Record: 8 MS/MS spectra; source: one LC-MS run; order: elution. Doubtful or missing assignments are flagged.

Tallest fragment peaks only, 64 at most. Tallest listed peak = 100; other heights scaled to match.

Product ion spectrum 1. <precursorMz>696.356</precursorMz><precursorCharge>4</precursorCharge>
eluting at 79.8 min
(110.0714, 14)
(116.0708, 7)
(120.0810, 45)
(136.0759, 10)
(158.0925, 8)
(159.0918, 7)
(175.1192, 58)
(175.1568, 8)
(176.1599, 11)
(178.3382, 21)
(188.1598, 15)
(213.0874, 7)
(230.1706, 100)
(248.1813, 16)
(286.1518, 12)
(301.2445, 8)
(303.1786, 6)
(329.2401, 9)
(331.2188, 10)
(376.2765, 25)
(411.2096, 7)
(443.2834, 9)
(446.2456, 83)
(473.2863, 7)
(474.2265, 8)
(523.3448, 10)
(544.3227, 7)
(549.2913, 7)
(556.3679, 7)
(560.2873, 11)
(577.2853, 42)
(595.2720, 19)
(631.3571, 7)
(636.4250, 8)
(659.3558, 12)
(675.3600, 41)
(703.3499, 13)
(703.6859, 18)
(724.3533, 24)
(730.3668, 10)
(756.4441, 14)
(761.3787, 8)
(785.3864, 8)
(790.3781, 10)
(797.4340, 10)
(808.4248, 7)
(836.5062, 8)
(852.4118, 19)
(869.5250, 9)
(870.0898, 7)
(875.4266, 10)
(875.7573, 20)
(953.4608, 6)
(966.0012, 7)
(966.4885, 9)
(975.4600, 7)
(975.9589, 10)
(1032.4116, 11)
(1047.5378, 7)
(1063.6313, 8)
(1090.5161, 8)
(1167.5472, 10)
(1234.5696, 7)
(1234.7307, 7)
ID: [TMT6plex]-TDMFQTVDLFEGK[TMT6plex]DMAAVQR plus a sodium ion in place of a proton (+21.982 Da), site not determined [good]
Ions assigned:
230.1706  cleaved tag
446.2456  b2
175.1192  y1
120.0810  imm F
577.2853  b3
675.3600  y6
724.3533  b4
852.4118  b5
286.1518  y2-NH3
659.3558  int(EGK[TMT6plex]D)
797.4340  y12++
331.2188  b1
158.0925  y1-NH3
966.0012  y15++
549.2913  a3
544.3227  y5
473.2863  y4
953.4608  b6
303.1786  y2

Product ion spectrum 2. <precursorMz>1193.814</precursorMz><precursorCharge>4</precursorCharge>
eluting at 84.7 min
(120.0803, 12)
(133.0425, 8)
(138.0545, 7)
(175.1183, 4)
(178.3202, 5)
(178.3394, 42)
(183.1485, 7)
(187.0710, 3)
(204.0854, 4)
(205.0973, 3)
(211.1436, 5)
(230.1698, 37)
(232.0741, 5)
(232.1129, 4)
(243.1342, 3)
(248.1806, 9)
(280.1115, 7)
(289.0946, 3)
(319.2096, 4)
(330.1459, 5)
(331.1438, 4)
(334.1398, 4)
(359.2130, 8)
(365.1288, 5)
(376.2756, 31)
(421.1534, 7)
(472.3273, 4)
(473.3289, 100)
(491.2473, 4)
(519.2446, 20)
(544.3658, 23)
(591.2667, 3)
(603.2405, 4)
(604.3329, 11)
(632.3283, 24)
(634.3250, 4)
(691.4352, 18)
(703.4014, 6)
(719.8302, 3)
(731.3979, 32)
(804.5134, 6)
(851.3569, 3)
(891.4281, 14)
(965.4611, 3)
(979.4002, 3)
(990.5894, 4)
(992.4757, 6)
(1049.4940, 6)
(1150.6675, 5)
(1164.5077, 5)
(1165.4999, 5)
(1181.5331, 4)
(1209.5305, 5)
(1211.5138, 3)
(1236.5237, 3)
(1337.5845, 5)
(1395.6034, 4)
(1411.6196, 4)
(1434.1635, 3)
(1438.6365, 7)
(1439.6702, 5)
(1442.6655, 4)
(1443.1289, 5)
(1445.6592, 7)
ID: [TMT6plex]-EC[Carbamidomethyl]LVC[Carbamidomethyl]TGC[Carbamidomethyl]QTPLAGQQFTSRDEDPYC[Carbamidomethyl]VAC[Carbamidomethyl]FGELFAPK[TMT6plex] as its M+2 isotope [good]
Modified residues: a TMT 6/10/11-plex tag on the N-terminus, carbamidomethylation on C2, carbamidomethylation on C5, carbamidomethylation on C8, carbamidomethylation on C26, carbamidomethylation on C29 and a TMT 6/10/11-plex tag on K37; Elemental formula: C200[13C]8H319N51[15N]2O65S5; Matched intensity: 72%; Order taken from the database: P11-F30, G31-E32
Ions assigned:
473.3289  y2
230.1698  cleaved tag
731.3979  b4
376.2756  y1
632.3283  b3
544.3658  y3
519.2446  b2
691.4352  y4
891.4281  b5
120.0803  imm F
604.3329  a3
359.2130  b1
133.0425  imm C(cam)
183.1485  int(PL-CO)
421.1534  int(PYC[Carbamidomethyl])
1438.6365  b10
1049.4940  b7
703.4014  a4
992.4757  b6
804.5134  y5
1209.5305  b8
365.1288  int(C[Carbamidomethyl]FG)
1337.5845  b9
232.0741  int(AC[Carbamidomethyl])
211.1436  int(PL)
334.1398  int(FGE)
990.5894  y7
1181.5331  a8
331.1438  int(C[Carbamidomethyl]VA)
491.2473  a2
243.1342  int(EL)
187.0710  int(GE)
205.0973  int(FG)
289.0946  int(C[Carbamidomethyl]Q)

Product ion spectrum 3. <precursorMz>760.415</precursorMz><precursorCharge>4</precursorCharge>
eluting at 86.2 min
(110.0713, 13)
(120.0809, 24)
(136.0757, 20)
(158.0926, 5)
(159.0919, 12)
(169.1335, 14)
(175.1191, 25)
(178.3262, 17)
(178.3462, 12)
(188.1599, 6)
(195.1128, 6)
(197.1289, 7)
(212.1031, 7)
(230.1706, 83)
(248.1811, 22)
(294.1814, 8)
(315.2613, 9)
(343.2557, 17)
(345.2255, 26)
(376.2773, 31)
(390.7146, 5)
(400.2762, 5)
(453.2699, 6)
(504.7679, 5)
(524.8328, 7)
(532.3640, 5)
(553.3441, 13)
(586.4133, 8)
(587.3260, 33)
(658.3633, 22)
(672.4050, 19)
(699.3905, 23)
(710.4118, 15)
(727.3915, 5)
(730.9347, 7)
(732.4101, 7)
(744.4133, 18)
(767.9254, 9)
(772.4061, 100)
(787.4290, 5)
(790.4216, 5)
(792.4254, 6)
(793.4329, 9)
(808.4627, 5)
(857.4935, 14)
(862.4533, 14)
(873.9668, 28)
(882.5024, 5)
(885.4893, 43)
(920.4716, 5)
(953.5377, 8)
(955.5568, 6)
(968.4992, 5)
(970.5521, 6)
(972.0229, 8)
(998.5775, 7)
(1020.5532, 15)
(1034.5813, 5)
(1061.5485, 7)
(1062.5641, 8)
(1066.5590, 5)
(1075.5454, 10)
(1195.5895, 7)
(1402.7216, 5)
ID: [TMT6plex]-IEDANLIPPVPDDK[TMT6plex]FQDLVDAVR as its M+1 isotope [good]
Modified residues: a TMT 6/10/11-plex tag on the N-terminus and a TMT 6/10/11-plex tag on K14; Elemental formula: C131[13C]8H223N31[15N]2O42; Matched intensity: 62%; Order taken from the database: E2-D3, P9-V10, P11-D12, F15-Q16, L18-D20, A21-V22
Ions assigned:
772.4061  b5
230.1706  cleaved tag
885.4893  b6
587.3260  b3
873.9668  y13++
345.2255  y3
175.1191  y1
120.0809  imm F
658.3633  b4
672.4050  y6
744.4133  a5
343.2557  b1
1020.5532  y16++
710.4118  y10++
169.1335  int(PV-CO)
857.4935  a6
315.2613  a1
767.9254  y11++
972.0229  y15++
294.1814  int(PPV)
1062.5641  y9
998.5775  b7
197.1289  int(PV)
195.1128  int(PP)
787.4290  y7
158.0926  y1-NH3

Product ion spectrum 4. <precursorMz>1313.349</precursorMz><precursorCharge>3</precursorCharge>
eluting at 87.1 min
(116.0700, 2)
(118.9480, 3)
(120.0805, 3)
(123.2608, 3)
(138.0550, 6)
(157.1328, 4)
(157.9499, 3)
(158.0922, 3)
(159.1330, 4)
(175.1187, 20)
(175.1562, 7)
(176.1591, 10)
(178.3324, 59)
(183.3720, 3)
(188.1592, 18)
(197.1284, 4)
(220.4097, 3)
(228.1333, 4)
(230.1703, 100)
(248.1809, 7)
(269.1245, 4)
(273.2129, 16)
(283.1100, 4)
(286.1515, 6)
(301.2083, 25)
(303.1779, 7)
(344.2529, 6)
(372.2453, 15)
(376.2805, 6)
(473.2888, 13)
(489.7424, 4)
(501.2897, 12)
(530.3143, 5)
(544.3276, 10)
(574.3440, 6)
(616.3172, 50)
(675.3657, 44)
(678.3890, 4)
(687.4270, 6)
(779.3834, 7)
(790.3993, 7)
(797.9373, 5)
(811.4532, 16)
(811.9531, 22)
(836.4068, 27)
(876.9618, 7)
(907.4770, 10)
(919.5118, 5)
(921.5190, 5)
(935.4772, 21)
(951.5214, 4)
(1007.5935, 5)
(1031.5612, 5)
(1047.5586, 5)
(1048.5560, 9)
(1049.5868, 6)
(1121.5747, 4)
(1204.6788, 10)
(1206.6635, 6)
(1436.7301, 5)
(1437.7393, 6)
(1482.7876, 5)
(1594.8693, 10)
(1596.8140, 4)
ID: [TMT6plex]-AAEDYGVIK[TMT6plex]TDMFQ[Deamidated]TVDLFEGK[TMT6plex]DMAAVQR as its M+1 isotope [tentative]; alternatively [TMT6plex]-AAEDYGVIK[TMT6plex]TDMFQTVDLFEGK[TMT6plex]DMAAVQR as its M+2 isotope [speculative]
Ions assigned, assuming the first:
230.1703  cleaved tag
616.3172  b4
675.3657  y6
836.4068  b6
301.2083  b1
811.9531  b11++ M+1
935.4772  b7
175.1187  y1
273.2129  a1
811.4532  b11++
372.2453  b2
473.2888  y4
501.2897  b3
1204.6788  y9
544.3276  y5
907.4770  a7
1048.5560  b8
876.9618  b12++
779.3834  b5
790.3993  y7
303.1779  y2
574.3440  int(K[TMT6plex]TD)
687.4270  int(IK[TMT6plex]TD)
286.1515  y2-NH3
344.2529  a2
1436.7301  y21-NH3++
530.3143  int(GK[TMT6plex]D)
158.0922  y1-NH3
120.0805  imm F

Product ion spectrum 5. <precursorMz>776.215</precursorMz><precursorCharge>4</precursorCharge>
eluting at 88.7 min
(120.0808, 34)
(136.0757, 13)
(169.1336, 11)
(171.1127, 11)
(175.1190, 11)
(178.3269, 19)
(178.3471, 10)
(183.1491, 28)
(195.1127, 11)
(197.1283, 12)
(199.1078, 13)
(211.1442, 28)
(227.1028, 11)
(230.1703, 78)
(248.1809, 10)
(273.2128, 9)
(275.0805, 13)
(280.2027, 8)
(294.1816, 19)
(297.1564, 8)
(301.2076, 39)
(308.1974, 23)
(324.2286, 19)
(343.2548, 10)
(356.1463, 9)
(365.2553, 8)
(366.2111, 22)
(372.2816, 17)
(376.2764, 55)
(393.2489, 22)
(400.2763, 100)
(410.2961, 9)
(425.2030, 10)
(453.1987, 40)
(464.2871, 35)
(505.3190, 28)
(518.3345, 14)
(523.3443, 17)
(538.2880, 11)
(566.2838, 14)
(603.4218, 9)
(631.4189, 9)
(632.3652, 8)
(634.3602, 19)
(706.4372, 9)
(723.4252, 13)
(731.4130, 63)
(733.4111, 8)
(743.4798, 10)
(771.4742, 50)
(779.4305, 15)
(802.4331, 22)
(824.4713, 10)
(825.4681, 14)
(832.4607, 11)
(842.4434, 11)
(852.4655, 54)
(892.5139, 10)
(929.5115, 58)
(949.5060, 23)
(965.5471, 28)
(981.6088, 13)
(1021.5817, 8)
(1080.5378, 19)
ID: [TMT6plex]-AVPPEEIPPVVAPPIPLLLPTPEEK[TMT6plex] as its M+1 isotope [good]
Modified residues: a TMT 6/10/11-plex tag on the N-terminus and a TMT 6/10/11-plex tag on K25; Elemental formula: C142[13C]8H244N28[15N]2O39; Matched intensity: 71%; Order taken from the database: P3-E5, P8-L19
Ions assigned:
400.2763  b2
230.1703  cleaved tag
731.4130  y4
929.5115  y6
376.2764  y1
852.4655  b6
453.1987  int(PPEE)
301.2076  b1
464.2871  int(PPVVA)
211.1442  int(IP)
965.5471  b7
183.1491  int(IP-CO)
505.3190  y2
308.1974  int(IPP)
366.2111  y4++
393.2489  int(PPVV)
294.1816  int(VPP)
634.3602  y3
324.2286  int(IPL)
372.2816  a2
566.2838  int(PPEEI)
518.3345  int(PPIPL)
825.4681  a6 M+1
723.4252  b5
199.1078  int(PT)
197.1283  int(VP)
171.1127  int(VA)
832.4607  y5
169.1336  int(VP-CO)
195.1127  int(PP)
227.1028  int(PE)
425.2030  int(PTPE)
824.4713  a6
273.2128  a1
356.1463  int(PEE)
631.4189  int(PPIPLL)

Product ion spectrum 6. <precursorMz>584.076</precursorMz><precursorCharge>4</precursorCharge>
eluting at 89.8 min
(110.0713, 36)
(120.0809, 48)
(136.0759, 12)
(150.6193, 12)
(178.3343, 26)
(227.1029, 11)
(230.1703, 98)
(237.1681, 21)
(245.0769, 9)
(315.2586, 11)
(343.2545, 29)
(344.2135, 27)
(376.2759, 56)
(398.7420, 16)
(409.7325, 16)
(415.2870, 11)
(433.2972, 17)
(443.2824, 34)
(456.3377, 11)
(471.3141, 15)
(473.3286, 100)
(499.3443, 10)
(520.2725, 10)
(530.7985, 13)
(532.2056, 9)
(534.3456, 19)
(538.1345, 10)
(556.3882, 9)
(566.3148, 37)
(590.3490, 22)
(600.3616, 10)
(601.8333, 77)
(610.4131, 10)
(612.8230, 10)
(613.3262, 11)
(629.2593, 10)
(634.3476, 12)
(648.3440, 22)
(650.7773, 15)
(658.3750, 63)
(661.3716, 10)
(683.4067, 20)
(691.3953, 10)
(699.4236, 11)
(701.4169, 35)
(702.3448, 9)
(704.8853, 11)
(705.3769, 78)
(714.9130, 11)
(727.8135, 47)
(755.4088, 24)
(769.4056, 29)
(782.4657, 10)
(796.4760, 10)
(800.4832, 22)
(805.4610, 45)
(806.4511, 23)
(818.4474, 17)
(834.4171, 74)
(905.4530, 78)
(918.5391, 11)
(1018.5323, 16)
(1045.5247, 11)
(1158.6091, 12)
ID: [TMT6plex]-NVFDEAILAALEPPEPK[TMT6plex] with a sodium ion in place of a proton (+21.982 Da); the site is not settled [good]
Ions assigned:
473.3286  y2
230.1703  cleaved tag
705.3769  b4
905.4530  b6
601.8333  y9++
834.4171  b5
658.3750  y10++
376.2759  y1
120.0809  imm F
566.3148  y8++
443.2824  b2
344.2135  b1
806.4511  y13-NH3++
590.3490  b3
237.1681  y2++
1018.5323  b7
398.7420  y5++
530.7985  y7++
227.1029  int(PE)
415.2870  a2
714.9130  y11++
699.4236  y4
796.4760  y5
245.0769  int(DE)

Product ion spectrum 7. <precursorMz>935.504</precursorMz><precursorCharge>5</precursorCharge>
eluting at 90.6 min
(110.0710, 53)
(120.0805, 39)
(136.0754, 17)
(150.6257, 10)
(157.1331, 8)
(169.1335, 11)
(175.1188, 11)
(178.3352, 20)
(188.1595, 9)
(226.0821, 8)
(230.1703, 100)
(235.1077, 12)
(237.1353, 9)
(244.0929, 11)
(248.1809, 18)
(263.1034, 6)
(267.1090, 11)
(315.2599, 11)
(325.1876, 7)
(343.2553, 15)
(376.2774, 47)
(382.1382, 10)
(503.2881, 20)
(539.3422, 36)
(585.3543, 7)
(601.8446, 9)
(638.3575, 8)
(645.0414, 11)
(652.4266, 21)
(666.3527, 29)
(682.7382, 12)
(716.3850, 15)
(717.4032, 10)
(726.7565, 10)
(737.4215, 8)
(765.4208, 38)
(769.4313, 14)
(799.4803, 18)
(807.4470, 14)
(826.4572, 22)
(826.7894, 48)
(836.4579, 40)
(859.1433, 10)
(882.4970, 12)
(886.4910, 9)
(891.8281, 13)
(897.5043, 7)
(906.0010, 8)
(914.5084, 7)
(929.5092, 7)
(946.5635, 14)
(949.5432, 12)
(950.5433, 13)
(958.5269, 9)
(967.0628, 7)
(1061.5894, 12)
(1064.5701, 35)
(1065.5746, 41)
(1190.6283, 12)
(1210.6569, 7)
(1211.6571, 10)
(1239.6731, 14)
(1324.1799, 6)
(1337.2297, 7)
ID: [TMT6plex]-LGSNDK[TMT6plex]EIMK[TMT6plex]ELMENGPVQALMEVHEDFFLYK[TMT6plex] as its M+2 isotope [good]; alternatively [TMT6plex]-LGSNDK[TMT6plex]EIMK[TMT6plex]ELMEN[Deamidated]GPVQALMEVHEDFFLYK[TMT6plex] as its M+1 isotope [speculative]
Modified residues: a TMT 6/10/11-plex tag on the N-terminus, a TMT 6/10/11-plex tag on K6, a TMT 6/10/11-plex tag on K10 and a TMT 6/10/11-plex tag on K32; Elemental formula: C199[13C]16H340N44[15N]4O60S3; Matched intensity: 52%; Order taken from the database: G2-D5, K6-E7, I8-E11, M13-E14, P17-V18, Q19-H25
Ions assigned, assuming the first:
230.1703  cleaved tag
110.0710  imm H
826.7894  b16+++ M+1
376.2774  y1
120.0805  imm F
539.3422  y2
826.4572  b16+++
652.4266  y3
136.0754  imm Y
343.2553  b1
716.3850  b5
807.4470  b15+++
769.4313  b14+++
946.5635  y5
891.8281  b18+++
682.7382  b12+++
1061.5894  y6
1190.6283  y7
645.0414  b11+++
315.2599  a1
382.1382  int(HED)
601.8446  b7++
325.1876  int(PVQ)
1337.2297  b18++
1210.6569  b15++
967.0628  b11++

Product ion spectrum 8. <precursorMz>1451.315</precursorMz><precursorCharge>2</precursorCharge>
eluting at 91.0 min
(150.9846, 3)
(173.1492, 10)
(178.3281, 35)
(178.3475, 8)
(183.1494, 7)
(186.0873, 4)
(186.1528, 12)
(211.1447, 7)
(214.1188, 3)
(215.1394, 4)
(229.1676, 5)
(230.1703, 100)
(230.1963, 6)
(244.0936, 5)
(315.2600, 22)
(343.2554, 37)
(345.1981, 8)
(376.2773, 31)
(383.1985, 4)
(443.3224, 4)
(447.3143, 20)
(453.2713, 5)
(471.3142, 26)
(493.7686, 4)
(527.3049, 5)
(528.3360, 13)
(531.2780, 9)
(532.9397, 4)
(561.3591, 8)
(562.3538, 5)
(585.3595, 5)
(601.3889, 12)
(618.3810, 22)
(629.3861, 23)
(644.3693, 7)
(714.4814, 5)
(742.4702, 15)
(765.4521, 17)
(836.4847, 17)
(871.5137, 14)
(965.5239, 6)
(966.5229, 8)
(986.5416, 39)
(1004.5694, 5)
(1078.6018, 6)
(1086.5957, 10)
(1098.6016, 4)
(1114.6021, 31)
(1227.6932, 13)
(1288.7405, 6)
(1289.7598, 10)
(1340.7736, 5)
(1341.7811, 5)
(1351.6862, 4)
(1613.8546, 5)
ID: [TMT6plex]-IQGTLEDQIISANPLLEAFGNAK[TMT6plex] as its M+1 isotope [good]
Modified residues: a TMT 6/10/11-plex tag on the N-terminus and a TMT 6/10/11-plex tag on K23; Elemental formula: C124[13C]8H216N30[15N]2O40; Matched intensity: 75%; Order taken from the database: S11-N13, P14-L15
Ions assigned:
230.1703  cleaved tag
986.5416  b7
343.2554  b1
1114.6021  b8
376.2773  y1
471.3142  b2
629.3861  b4
315.2600  a1
618.3810  y4
447.3143  y2
765.4521  y5
836.4847  y6
742.4702  b5
871.5137  b6
1227.6932  b9
528.3360  b3
601.3889  a4
966.5229  y7 M+1
561.3591  y3
183.1494  int(PL-CO)
211.1447  int(PL)
965.5239  y7
1288.7405  y10
1078.6018  y8
244.0936  int(DQ)
1341.7811  b10 M+1
453.2713  int(PLLE)
1340.7736  b10
443.3224  a2
186.0873  int(QG)
215.1394  int(TL)

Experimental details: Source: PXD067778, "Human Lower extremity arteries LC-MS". The sample was prepared from Homo sapiens. Sample details: material: lower extremity artery. Cleaved with trypsin. Instrument: TripleTOF 5600 (fragmentation by HCD).